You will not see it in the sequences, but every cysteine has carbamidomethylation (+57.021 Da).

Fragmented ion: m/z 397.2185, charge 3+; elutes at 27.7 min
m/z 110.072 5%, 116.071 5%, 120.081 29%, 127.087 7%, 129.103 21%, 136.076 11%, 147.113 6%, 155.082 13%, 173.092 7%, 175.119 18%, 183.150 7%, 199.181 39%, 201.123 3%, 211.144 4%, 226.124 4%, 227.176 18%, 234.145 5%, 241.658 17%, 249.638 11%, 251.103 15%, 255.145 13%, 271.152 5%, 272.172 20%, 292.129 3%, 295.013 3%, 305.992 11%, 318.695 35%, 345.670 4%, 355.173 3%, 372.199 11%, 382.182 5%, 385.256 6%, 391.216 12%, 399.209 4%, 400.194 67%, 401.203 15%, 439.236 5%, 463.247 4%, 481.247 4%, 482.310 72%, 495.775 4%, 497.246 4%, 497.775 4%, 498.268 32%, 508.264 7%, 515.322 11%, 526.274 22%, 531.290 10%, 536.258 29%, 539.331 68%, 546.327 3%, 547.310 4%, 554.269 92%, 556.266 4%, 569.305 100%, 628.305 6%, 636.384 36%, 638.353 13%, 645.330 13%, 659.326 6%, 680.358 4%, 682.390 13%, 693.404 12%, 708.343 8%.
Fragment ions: 175.119 y1 +R; 272.172 y2 +P; 385.256 y3 +L; 482.310 y4 +P; 241.658 y4^2; 539.331 y5 +G; 636.384 y6 +P; 318.695 y6^2; 693.404 y7 +G; 271.152 b3 +RGG; 400.194 b4 +E; 497.246 b5 +P; 554.269 b6 +G; 708.343 b8 +PG; 255.145 y2-NH3; 382.182 b4-H2O; 536.258 b6-H2O; 345.670 b8-H2O^2; 372.199 a4; 526.274 a6; 391.216 precursor-H2O^3; 127.087 internal-PG-CO; 155.082 internal-PG; 183.150 internal-PL-CO; 211.144 internal-PL
Candidates: {"RGGEPGPGPLPR": "firm, 99%"}
Chemical formula: C51H84N18O15 | Calculated mass: 1188.6364 Da | Matched intensity: 56% | Cleavages seen: 9 of 11 | Source protein: Dystrophia myotonica WD repeat-containing protein (DMWD, Q09019) | Taxon: Homo sapiens | Order not shown by the fragments: R1-G3

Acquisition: Organism(s): Homo sapiens. Fragmentation type: HCD.